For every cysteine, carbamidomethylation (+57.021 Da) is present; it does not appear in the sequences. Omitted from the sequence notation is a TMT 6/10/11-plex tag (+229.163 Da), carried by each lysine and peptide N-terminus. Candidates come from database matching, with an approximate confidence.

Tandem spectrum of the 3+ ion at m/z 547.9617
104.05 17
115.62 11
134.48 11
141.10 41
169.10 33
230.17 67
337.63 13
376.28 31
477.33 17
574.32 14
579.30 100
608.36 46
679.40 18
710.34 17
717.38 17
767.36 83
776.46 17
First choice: SFDMGVPAMTK (firm, 99%)
Modified residues: only the fixed ones; Elemental formula: C67[13C]8H122N14[15N]2O20S2; Theoretical neutral mass: 1640.8672 Da; Backbone bonds with an ion: 8 of 10; Source protein: Group XIIB secretory phospholipase A2-like protein (pla2g12b, F1R147); Protein positions: 141-151; Termini: one end was not made by the enzyme
Peak identities:
104.05 17 Imm-M
115.62 11 ?
134.48 11 ?
141.10 41 internal-PA-CO
169.10 33 internal-PA
230.17 67 intact tag
337.63 13 ?
376.28 31 y1
477.33 17 y2
574.32 14 ?
579.30 100 b3
608.36 46 y3
679.40 18 y4
710.34 17 b4
717.38 17 ?
767.36 83 b5
776.46 17 y5

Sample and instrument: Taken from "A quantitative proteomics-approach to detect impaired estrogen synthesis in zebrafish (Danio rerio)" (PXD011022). Source organism: Danio rerio. Conditions of this sample: material: liver; time: 21 days exposure. The protein sample was treated with trypsin for digestion. The instrument used was Q Exactive.